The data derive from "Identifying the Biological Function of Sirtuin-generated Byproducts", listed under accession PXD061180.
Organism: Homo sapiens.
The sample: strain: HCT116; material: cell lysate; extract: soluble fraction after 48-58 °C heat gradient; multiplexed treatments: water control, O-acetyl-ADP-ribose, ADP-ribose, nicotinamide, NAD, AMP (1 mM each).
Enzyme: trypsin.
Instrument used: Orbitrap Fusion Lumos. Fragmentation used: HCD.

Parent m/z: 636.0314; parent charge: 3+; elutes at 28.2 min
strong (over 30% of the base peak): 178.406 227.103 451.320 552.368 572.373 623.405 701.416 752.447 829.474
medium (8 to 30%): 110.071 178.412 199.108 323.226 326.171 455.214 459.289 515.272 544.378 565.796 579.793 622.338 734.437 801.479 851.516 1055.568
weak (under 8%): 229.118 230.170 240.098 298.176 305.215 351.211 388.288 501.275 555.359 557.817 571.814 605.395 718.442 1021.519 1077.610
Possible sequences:
1. (tmtpro)-PGLEQPEVEATK(tmtpro) (confidence 0.99)
Molecular formula: C72[13C]14H142N16[15N]4O27 | Backbone bonds with an ion: 9 of 11 | Protein: Mevalonate kinase (MVK, Q03426) | Residues: 346-357 | Precursor neutral mass: 1905.072 Da | Order not fixed by the main ion series: P1-G2, P6-E7
Marked peaks: 451.320 is y1 | 552.368 is y2 | 623.405 is y3 | 752.447 is y4 | 851.516 is y5 | 1077.610 is y7 | 459.289 is b2 | 572.373 is b3 | 701.416 is b4 | 829.474 is b5 | 1055.568 is b7 | 605.395 is y3-H2O | 734.437 is y4-H2O | 544.378 is a3 | 801.479 is a5 | 199.108 is int. PE-CO | 227.103 is int. PE | 229.118 is int. EV | 326.171 is int. PEV | 455.214 is int. PEVE | 305.215 is intact tag